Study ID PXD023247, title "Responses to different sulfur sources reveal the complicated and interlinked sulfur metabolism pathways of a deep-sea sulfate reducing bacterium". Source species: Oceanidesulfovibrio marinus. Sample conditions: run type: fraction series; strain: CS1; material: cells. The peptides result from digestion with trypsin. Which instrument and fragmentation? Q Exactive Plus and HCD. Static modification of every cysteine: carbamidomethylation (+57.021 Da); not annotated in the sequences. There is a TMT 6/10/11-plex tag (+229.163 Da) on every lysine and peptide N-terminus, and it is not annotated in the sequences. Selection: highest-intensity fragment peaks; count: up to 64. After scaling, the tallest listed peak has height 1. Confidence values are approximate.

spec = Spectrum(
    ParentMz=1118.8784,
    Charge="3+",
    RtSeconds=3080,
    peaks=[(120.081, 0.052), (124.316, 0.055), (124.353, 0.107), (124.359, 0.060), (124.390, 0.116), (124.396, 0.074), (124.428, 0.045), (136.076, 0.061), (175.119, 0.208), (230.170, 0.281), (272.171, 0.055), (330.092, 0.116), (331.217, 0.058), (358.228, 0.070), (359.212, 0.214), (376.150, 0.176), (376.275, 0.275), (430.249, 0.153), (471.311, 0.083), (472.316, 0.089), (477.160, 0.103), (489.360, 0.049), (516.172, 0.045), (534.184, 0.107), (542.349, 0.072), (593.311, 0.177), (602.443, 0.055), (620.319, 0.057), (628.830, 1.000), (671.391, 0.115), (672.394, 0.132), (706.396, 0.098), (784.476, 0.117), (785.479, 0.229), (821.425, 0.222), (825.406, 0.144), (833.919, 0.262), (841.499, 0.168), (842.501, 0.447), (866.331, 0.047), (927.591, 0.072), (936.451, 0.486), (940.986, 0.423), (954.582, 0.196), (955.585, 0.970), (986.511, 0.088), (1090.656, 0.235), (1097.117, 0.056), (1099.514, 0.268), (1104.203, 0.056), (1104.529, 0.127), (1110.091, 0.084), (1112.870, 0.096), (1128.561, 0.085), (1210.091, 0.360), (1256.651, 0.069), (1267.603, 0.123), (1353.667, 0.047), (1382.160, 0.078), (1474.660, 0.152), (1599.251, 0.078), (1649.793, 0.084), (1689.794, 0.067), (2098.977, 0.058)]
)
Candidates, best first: {"EAYIDDYPYDLTPPTDNRPYFASVFR": "good"}
Mods: only the fixed ones
Elemental formula: C153[13C]4H221N34[15N]O47
Explained intensity: 53%
Bond coverage: 12 of 25
Organism: Oceanidesulfovibrio marinus
Precursor neutral mass: 3353.613 Da
Order taken from the database: P8-D10, L11-T12, P13-D16, N17-R18, P19-F25
Assignments: y10^2 (628.830); b6 (936.451); y16^2 (940.986); y20^2 (1210.091); cleaved tag (230.170); b7 (1099.514); y14^2 (833.919); b5 (821.425); b1 (359.212); y1 (175.119); b3 (593.311); DYP internal (376.150); b2 (430.249); b10 (1474.660); y14-NH3^2 (825.406); y21^2 (1267.603); b4 (706.396); prec-H2O^3 (1112.870); y8 (986.511); y19^2 (1128.561); y14-NH3 (1649.793); y10 (1256.651); Y immonium (136.076); b16 (2098.977); a1 (331.217); y10-NH3^2 (620.319); F immonium (120.081); y11-H2O (1353.667)